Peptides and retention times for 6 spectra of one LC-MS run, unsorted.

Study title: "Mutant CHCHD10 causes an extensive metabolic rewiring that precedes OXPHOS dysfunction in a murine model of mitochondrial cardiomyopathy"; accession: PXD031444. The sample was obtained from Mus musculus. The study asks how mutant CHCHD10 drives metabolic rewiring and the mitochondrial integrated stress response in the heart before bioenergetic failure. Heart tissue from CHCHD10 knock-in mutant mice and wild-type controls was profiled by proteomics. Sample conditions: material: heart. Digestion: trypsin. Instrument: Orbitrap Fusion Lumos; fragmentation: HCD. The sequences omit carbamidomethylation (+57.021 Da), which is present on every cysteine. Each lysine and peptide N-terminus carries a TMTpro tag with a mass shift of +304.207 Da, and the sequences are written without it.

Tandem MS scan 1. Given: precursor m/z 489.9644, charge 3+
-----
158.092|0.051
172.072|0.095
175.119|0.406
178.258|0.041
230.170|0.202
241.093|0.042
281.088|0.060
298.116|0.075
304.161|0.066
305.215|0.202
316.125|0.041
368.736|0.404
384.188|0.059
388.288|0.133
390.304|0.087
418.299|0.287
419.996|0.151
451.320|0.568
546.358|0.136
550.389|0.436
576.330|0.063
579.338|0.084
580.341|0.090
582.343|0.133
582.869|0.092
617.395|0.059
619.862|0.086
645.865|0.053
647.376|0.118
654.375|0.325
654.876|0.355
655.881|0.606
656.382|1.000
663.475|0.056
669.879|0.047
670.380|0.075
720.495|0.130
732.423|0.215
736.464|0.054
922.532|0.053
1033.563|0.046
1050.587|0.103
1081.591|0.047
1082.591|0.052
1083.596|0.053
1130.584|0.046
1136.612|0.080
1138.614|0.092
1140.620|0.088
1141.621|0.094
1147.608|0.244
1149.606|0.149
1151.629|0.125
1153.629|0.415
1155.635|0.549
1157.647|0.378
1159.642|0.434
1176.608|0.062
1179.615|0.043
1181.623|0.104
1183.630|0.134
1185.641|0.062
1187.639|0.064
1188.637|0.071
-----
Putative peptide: IQADKER - almost certain, 99%
Fragment annotation: y1-NH3 at 158.092, y1 at 175.119, y2 at 304.161, cleaved tag at 305.215, y3 2+ at 368.736, a1 at 390.304, b1 at 418.299, b2 at 546.358, b5 2+ at 582.869, b3 at 617.395, b4 at 732.423, y3 at 736.464, y5 at 922.532, y6-NH3 at 1033.563, y6 at 1050.587
Elution time: 19.2 minutes

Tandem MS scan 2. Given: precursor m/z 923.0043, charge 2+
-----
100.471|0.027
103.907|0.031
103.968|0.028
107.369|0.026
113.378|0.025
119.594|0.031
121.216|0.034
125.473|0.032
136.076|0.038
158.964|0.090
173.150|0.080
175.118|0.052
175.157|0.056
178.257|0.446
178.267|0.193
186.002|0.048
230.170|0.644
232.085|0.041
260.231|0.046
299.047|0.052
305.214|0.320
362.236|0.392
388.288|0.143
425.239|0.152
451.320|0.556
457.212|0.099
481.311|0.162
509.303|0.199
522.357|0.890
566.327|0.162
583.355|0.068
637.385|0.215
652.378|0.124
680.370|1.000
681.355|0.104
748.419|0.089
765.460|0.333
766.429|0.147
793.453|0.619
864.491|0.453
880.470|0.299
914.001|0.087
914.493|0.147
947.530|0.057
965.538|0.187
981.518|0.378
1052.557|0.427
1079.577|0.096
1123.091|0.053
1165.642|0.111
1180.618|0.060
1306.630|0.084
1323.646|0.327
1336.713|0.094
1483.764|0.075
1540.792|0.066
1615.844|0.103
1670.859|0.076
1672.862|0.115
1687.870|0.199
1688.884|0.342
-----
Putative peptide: GFGNIATNEDAK - almost certain, 99%
Fragment annotation: cleaved tag at 305.214, b1 at 362.236, y1 at 451.320, a2 at 481.311, b2 at 509.303, y2 at 522.357, b3 at 566.327, y3 at 637.385, a4 at 652.378, b4 at 680.370, y4-H2O at 748.419, a5 at 765.460, y4 at 766.429, b5 at 793.453, b6 at 864.491, y5 at 880.470, parent-H2O 2+ at 914.001, parent-NH3 2+ at 914.493, b7-H2O at 947.530, b7 at 965.538, y6 at 981.518, y7 at 1052.557, b8 at 1079.577, y8 at 1165.642, b10-NH3 at 1306.630, b10 at 1323.646, y10 at 1336.713, y11 at 1483.764
Elution time: 48.1 minutes

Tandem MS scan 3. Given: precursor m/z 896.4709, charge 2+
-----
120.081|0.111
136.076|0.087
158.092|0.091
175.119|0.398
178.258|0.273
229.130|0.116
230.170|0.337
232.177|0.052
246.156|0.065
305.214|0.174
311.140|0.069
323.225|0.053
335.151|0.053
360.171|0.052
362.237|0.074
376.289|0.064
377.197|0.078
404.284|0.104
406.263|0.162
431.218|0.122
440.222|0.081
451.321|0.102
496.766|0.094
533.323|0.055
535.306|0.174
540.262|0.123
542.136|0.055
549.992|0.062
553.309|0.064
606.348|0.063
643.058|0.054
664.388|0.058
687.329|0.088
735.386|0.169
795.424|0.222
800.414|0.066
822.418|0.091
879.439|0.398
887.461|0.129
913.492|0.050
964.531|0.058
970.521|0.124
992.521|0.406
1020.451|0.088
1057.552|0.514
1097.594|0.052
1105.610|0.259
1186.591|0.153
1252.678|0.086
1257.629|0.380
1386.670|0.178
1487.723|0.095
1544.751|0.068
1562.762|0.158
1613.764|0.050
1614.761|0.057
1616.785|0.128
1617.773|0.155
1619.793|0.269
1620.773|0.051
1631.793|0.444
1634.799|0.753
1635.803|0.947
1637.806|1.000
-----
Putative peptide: TEAESGLLFYMAR - almost certain, 99%
Fragment annotation: F immonium at 120.081, Y immonium at 136.076, y1-NH3 at 158.092, y1 at 175.119, y2-NH3 at 229.130, y2 at 246.156, cleaved tag at 305.214, FY internal at 311.140, y3-NH3 at 360.171, y3 at 377.197, b1 at 406.263, b2 at 535.306, y4 at 540.262, b3 at 606.348, y5 at 687.329, b4 at 735.386, y6 at 800.414, b5 at 822.418, b6 at 879.439, parent-H2O 2+ at 887.461, y7 at 913.492, a7 at 964.531, y8 at 970.521, b7 at 992.521, y9 at 1057.552, b8 at 1105.610, y10 at 1186.591, b9 at 1252.678, y11 at 1257.629, y12 at 1386.670
Elution time: 81.6 minutes

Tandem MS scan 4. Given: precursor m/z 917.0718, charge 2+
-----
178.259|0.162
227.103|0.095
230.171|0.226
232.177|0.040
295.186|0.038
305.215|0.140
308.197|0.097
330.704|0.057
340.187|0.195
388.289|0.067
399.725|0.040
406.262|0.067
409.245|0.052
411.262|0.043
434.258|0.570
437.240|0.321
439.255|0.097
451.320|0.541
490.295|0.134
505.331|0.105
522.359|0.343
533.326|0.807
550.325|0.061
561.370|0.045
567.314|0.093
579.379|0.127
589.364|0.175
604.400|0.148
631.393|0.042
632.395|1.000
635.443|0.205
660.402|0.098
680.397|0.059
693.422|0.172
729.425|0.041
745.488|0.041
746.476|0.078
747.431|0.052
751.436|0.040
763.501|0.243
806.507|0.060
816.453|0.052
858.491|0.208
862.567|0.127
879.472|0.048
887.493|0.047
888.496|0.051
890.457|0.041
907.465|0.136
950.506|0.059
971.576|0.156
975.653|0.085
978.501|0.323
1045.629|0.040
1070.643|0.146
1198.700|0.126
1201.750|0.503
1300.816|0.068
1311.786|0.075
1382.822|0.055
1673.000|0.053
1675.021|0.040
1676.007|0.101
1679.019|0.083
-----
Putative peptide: EVVPELVQLAK - almost certain, 99%
Fragment annotation: PE internal at 227.103, cleaved tag at 305.215, PEL internal at 340.187, a1 at 406.262, b1 at 434.258, VPEL internal at 439.255, y1 at 451.320, a2 at 505.331, y2 at 522.359, b2 at 533.326, PELVQ internal at 567.314, a3 at 604.400, b3 at 632.395, y3 at 635.443, PELVQL internal at 680.397, y4-H2O at 745.488, y4-NH3 at 746.476, y4 at 763.501, b5 at 858.491, y5 at 862.567, b6 at 971.576, y6 at 975.653, b7 at 1070.643, b8 at 1198.700, y8 at 1201.750, y9 at 1300.816, b9 at 1311.786, b10 at 1382.822
Looks chimeric with: GQVASCAPPLEILNGEINGAK/3 at m/z 916.17, with b2 at 490.295, y3 at 579.379, b3 at 589.364, b4 at 660.402, y4 at 693.422, b5 at 747.431, y5 at 806.507, b6 at 907.465, b7 at 978.501
Elution time: 87.6 minutes

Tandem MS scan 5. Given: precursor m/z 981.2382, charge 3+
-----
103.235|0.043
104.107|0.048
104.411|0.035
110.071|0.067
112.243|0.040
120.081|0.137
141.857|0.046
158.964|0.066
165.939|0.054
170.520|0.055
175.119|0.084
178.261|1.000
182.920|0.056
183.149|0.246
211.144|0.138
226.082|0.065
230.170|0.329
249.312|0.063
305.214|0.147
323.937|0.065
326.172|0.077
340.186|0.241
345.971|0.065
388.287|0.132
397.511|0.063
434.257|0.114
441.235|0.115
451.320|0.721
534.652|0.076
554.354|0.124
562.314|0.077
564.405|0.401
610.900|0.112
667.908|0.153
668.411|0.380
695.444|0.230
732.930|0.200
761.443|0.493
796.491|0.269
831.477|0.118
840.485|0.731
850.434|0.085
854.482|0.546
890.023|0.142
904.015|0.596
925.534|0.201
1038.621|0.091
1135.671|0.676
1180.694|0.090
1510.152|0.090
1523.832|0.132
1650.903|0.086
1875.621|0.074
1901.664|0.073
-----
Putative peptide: EQIKLDEGWVPLETMIK - almost certain, 99%
Fragment annotation: PL-CO internal at 183.149, PL internal at 211.144, cleaved tag at 305.214, PLE internal at 340.186, b1 at 434.257, PLET internal at 441.235, y1 at 451.320, b4 2+ at 554.354, b2 at 562.314, y2 at 564.405, b5 2+ at 610.900, b6 2+ at 668.411, y3 at 695.444, b7 2+ at 732.930, b8 2+ at 761.443, y4 at 796.491, b9 2+ at 854.482, b10 2+ at 904.015, y5 at 925.534, y6 at 1038.621, y7 at 1135.671
Elution time: 98.2 minutes

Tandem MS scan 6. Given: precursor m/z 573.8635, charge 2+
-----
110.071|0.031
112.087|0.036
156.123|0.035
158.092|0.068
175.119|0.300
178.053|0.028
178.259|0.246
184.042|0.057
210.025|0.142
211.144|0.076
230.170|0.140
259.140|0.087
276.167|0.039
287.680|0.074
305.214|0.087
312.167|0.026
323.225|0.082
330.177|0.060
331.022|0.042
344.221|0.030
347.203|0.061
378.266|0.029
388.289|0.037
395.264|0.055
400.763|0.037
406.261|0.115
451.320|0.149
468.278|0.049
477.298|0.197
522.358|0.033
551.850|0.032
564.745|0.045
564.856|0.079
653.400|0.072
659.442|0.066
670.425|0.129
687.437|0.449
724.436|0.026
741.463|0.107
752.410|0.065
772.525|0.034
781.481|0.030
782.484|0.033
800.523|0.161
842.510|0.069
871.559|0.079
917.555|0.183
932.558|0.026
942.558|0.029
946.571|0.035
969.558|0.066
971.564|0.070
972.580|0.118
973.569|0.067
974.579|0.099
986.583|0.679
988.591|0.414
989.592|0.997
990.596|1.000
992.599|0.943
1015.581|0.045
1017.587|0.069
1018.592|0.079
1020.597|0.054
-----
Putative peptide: TAPLIATR - almost certain, 98%
Fragment annotation: R-NH3 immonium at 112.087, y1-NH3 at 158.092, y1 at 175.119, y2-NH3 at 259.140, y2 at 276.167, cleaved tag at 305.214, y3-NH3 at 330.177, y3 at 347.203, a1 at 378.266, APLI internal at 395.264, b1 at 406.261, b2 at 477.298, parent-H2O 2+ at 564.856, y6-NH3 at 653.400, a4 at 659.442, y6 at 670.425, b4 at 687.437, y7-NH3 at 724.436, y7 at 741.463, a5 at 772.525, b5 at 800.523, b6 at 871.559
Elution time: 35.2 minutes